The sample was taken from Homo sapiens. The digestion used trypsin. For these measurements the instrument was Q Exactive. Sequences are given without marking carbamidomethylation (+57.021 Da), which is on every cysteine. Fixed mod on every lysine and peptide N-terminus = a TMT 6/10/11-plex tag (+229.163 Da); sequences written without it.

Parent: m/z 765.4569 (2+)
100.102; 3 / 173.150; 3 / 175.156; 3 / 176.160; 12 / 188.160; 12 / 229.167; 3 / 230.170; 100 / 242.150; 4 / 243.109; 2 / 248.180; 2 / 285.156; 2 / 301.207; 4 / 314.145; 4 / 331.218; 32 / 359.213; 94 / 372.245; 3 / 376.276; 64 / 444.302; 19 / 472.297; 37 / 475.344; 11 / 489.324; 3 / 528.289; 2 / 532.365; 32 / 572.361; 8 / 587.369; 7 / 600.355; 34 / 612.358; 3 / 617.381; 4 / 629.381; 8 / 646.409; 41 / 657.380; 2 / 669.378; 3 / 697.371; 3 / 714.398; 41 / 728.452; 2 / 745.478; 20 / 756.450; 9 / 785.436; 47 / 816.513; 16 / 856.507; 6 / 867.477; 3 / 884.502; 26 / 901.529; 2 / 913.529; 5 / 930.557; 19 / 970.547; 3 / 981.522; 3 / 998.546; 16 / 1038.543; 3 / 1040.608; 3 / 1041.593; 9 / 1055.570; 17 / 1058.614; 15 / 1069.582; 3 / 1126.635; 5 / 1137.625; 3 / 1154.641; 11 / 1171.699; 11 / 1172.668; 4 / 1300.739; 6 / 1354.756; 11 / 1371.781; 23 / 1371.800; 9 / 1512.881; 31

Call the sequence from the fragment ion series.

For precursor m/z 765.4569 and charge 2+: neutral mass 1528.899 Da.

y ions in order from the C-terminus, measured from water plus a proton (19.018):
y1 376.276: +357.258 = K(+229.16)
y2 475.344: +99.068 = V
y3 532.365: +57.021 = G
y4 646.409: +114.044 = N
y5 745.478: +99.069 = V
y6 816.513: +71.035 = A
y7 930.557: +114.044 = N
y8 1058.614: +128.057 = Q
y9 1171.699: +113.085 = L/I
Remainder from the last y ion to MH+: 358.21 = E with the terminal +229.16

Start at 1.007 (a proton) and follow the b series from the N-terminus:
b1 359.213: +358.206 = E with the terminal +229.16
b2 472.297: +113.084 = L/I
b3 600.355: +128.058 = Q
b4 714.398: +114.043 = N
b5 785.436: +71.038 = A
b6 884.502: +99.066 = V
b7 998.546: +114.044 = N
b8 1055.570: +57.024 = G
b9 1154.641: +99.071 = V
Last b -> MH+ - H2O (whole peptide): 357.25 = K(+229.16)

Calculated mass 1528.898 Da; matched peptide EIQNAVNGVK. The ladders do not distinguish L from I.

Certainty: 0.99
Peak labels: cleaved tag = 230.17, internal-IQ = 242.15, internal-QN = 243.11, internal-NAV = 285.16, internal-QNA = 314.15, a1+ = 331.22, b1+ = 359.21, y1+ = 376.28, a2+ = 444.30, b2+ = 472.30, y2+ = 475.34, y3+ = 532.37, a3+ = 572.36, b3+ = 600.36, y4-NH3+ = 629.38, y4+ = 646.41, b4-NH3+ = 697.37, b4+ = 714.40, y5-NH3+ = 728.45, y5+ = 745.48, prec-H2O++ = 756.45, b5+ = 785.44, y6+ = 816.51, a6+ = 856.51, b6-NH3+ = 867.48, b6+ = 884.50, y7-NH3+ = 913.53, y7+ = 930.56, a7+ = 970.55, b7-NH3+ = 981.52, b7+ = 998.55, b8-NH3+ = 1038.54, y8-NH3+ = 1041.59, b8+ = 1055.57, y8+ = 1058.61, a9+ = 1126.64, b9+ = 1154.64, y9+ = 1171.70